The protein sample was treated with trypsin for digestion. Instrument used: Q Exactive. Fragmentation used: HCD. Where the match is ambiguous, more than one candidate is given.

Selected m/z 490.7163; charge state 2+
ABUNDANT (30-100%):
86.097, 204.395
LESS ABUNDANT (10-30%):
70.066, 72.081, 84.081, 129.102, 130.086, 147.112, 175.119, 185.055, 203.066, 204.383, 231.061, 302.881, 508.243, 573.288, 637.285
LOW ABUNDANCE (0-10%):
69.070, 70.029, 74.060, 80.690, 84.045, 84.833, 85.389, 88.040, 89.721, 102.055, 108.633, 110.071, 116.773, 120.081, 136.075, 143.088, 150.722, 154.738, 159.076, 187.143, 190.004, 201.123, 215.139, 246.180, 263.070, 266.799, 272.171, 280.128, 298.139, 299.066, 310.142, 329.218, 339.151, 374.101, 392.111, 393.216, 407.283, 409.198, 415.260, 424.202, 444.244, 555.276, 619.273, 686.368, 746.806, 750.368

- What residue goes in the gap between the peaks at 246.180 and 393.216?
  Measured gap 147.036 versus residue mass 147.035: a match to methionine (M) with oxidation.

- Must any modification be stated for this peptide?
  Yes, it is modified: deamidation on N5 and oxidation on M6.

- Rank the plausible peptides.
  DDIEN[Deamidated]M[Oxidation]VK
Confidence: 99%

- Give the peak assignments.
  imm V 72.081
imm E-18 84.045
imm K-17 84.081
imm L/I 86.097
a1 88.040
imm E 102.055
y1-18 129.102
y1-17 130.086
y1 147.112
a2 203.066
b2 231.061
y2 246.180
internal N[Deamidated]M[Oxidation] 263.070
y5-18^2 310.142
y3-64 329.218
internal EN[Deamidated]M[Oxidation]-18 374.101
internal EN[Deamidated]M[Oxidation] 392.111
y3 393.216
y4-64 444.244
y4 508.243
y5-64 573.288
y5-18 619.273
y5 637.285
y6-64 686.368
y6 750.368

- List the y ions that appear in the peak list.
  y1, y2, y3, y4, y5 and y6.

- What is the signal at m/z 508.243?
  m/z 508.243 is due to y4, that is, the last 4 residues (NMVK), charge 1+.